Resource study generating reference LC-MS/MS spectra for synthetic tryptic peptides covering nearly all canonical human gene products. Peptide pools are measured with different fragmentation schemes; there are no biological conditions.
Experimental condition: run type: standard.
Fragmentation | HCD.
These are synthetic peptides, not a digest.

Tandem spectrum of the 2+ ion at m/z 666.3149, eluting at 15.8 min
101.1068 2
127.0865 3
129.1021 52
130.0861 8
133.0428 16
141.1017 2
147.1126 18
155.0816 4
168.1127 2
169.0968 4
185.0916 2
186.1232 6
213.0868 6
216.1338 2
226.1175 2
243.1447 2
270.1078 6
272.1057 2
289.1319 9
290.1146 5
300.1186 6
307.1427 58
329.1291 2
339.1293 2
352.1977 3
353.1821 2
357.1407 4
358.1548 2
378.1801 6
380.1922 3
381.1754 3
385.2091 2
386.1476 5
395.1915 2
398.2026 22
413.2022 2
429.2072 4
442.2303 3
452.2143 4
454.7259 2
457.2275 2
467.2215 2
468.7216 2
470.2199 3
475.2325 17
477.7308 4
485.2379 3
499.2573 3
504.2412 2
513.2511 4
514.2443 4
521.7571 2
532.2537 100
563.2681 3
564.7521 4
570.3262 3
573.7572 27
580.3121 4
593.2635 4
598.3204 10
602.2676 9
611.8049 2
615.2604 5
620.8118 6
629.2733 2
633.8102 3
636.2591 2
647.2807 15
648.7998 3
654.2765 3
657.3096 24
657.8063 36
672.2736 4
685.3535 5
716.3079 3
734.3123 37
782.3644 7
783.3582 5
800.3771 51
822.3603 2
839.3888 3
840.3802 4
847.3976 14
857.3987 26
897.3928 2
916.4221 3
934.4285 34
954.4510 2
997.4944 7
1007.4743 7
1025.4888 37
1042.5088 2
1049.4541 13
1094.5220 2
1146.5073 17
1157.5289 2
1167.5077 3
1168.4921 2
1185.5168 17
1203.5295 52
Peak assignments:
101.11 a1+
127.09 internal-GP-CO
129.10 y1-H2O+
130.09 y1-NH3+
133.04 immonium C(cam)
147.11 y1+
155.08 internal-GP
168.11 b2-H2O+
169.10 b2-NH3+
185.09 internal-PD-CO
186.12 b2+
213.09 internal-PD
226.12 internal-GPA
270.11 internal-GPD
289.13 y2-H2O+
290.11 y2-NH3+
300.12 internal-PDS
307.14 y2+
329.13 internal-PAC(cam)
357.14 internal-GPDS
378.18 y3+
380.19 b4-H2O+
381.18 b4-NH3+
386.15 internal-GPAC(cam)
398.20 b4+
413.20 internal-PDSL
429.21 b9++
467.22 b5-H2O+
468.72 b10-H2O++
475.23 y4+
477.73 b10++
485.24 b5+
504.24 b11-H2O++
513.25 b11++
532.25 y5+
564.75 y11-H2O++
570.33 a6+
573.76 y11++
580.31 b6-H2O+
593.26 b12++
598.32 b6+
602.27 y12++
615.26 internal-PDSLSD
629.27 y6-H2O+
647.28 y6+
657.31 precursor-H2O++
657.81 precursor-NH3++
685.35 b7+
716.31 y7-H2O+
734.31 y7+
782.36 b8-H2O+
783.36 b8-NH3+
800.38 b8+
839.39 b9-H2O+
840.38 b9-NH3+
847.40 y8+
857.40 b9+
916.42 y9-H2O+
934.43 y9+
954.45 b10+
997.49 a11+
1007.47 b11-H2O+
1025.49 b11+
1049.45 y10+
1146.51 y11+
1157.53 a12+
1167.51 b12-H2O+
1168.49 b12-NH3+
1185.52 b12+
1203.53 y12+
Peptide candidates:
* KGPDSLSDGPAC(cam)K [firm, 99%]
Modifications: carbamidomethylation on C12
Elemental formula: C54H90N16O21S
Precursor mass error: -2.6 ppm
Intensity explained: 92%
Residues the ladder does not order: none